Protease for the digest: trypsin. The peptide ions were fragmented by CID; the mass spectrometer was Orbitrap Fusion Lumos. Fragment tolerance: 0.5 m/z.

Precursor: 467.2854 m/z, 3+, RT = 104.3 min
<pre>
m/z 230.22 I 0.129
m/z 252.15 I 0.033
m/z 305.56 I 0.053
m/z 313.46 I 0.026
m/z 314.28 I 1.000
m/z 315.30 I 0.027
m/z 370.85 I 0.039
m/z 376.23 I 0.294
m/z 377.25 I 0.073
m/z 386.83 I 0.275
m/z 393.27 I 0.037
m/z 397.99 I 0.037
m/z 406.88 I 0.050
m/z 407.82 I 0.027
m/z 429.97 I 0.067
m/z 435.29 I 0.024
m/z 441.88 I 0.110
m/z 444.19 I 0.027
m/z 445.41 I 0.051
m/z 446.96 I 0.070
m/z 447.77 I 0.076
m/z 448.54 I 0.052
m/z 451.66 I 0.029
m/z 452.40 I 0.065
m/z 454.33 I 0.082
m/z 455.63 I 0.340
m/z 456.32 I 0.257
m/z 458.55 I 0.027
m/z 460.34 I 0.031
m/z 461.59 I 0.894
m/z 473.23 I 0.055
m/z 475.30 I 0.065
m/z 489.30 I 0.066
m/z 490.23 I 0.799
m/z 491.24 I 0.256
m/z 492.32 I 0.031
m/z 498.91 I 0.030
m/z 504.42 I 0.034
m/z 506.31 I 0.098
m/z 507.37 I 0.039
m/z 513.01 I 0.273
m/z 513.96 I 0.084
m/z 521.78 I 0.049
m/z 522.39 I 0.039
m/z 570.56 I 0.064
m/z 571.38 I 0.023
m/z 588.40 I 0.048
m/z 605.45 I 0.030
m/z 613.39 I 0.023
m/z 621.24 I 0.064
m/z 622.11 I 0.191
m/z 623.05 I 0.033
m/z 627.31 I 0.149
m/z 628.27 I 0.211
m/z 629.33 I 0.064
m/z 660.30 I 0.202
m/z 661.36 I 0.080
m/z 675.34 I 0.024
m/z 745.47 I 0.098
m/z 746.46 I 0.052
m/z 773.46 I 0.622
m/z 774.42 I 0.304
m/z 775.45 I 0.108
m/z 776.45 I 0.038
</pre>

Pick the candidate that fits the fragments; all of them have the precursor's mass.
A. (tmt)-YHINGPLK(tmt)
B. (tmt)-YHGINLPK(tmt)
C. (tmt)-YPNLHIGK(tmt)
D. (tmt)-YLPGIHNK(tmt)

D, namely (tmt)-YLPGIHNK(tmt).

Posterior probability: 99%
Fragment matches:
y3²⁺ 314.28
y1 376.23
y1 isotope 377.25
b1 393.27
y6²⁺ 447.77
b6²⁺ 455.63
parent-H2O³⁺ 461.59
y2-NH3 473.23
y2 490.23
y2 isotope 491.24
b2 506.31
b2 isotope 507.37
b7²⁺ 513.01
y3 627.31
b4 660.30
b4 isotope 661.36
b5 773.46
b5 isotope 774.42